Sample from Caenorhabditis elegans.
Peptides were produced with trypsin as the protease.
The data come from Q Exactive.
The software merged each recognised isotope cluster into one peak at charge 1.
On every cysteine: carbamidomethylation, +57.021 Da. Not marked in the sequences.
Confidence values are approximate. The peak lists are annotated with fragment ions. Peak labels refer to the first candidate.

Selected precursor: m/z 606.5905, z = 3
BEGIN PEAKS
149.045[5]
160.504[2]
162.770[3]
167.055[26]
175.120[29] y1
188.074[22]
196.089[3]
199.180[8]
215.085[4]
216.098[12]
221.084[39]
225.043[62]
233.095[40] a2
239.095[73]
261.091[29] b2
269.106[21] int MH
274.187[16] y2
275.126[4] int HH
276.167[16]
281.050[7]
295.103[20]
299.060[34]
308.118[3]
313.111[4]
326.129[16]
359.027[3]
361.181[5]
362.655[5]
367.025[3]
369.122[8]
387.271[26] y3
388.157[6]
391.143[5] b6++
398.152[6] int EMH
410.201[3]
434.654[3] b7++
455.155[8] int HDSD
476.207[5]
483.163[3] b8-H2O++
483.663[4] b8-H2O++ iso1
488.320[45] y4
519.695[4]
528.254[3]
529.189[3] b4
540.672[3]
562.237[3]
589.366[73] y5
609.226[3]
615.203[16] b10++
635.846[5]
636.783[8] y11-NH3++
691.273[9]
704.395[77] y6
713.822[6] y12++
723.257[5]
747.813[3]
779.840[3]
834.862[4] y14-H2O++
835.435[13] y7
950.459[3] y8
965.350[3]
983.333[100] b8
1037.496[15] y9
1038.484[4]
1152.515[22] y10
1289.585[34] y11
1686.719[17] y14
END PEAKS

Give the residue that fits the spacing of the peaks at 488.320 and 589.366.
The peaks are 101.046 apart, matching threonine (T) with residue mass 101.048.

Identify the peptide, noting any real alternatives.
MEMHHDSDMDTTLVR, almost certain, 99%

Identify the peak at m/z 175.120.
You are looking at y1 at m/z 175.120, which corresponds to the last residue (R), charge 1+.